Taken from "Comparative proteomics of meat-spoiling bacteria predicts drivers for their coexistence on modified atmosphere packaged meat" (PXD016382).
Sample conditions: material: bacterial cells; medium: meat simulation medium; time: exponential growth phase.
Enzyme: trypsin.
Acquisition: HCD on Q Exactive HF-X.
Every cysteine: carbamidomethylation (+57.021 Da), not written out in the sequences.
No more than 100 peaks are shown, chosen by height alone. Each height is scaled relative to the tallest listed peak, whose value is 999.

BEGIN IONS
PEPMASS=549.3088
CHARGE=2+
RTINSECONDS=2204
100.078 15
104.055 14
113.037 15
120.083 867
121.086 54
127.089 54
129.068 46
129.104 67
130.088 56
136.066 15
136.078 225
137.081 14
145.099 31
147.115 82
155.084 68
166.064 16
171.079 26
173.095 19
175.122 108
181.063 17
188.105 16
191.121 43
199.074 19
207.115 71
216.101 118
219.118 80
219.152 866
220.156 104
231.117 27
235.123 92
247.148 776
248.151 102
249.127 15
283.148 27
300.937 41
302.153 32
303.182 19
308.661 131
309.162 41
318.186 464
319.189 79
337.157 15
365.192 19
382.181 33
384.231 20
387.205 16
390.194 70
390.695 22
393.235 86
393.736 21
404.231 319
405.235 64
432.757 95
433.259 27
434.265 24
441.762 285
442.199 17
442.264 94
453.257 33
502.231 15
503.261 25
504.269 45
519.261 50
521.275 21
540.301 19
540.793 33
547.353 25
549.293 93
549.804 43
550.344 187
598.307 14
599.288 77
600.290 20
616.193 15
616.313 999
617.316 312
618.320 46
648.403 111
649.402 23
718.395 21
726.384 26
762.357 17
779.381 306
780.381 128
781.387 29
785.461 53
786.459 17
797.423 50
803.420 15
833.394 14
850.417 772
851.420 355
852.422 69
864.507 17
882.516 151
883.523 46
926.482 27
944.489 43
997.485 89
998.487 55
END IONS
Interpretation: TNPHTISSIK
Estimated confidence: 0.90
PTMs: none | Molecular formula: C47H80N14O16 | Mass error: +14.0 ppm | Bonds covered: 5 of 9 | Specificity: one end was not made by the enzyme
Fragment annotation:
y8++ 441.762
y8 882.516
b2 216.101
y6 648.403
y8-H2O++ 432.757
y8++ 13C 442.264
y7++ 393.235
y1 147.115
y1-H2O 129.104
y1-NH3 130.088
y7 785.461
y8 13C 883.523
prec-NH3++ 540.793
y8-H2O++ 13C 433.259
y5 547.353
y6 13C 649.402
y7++ 13C 393.736
y7-H2O++ 384.231
b2-NH3 199.074
prec-H2O++ 540.301
y8-H2O 864.507
y7 13C 786.459
a2 188.105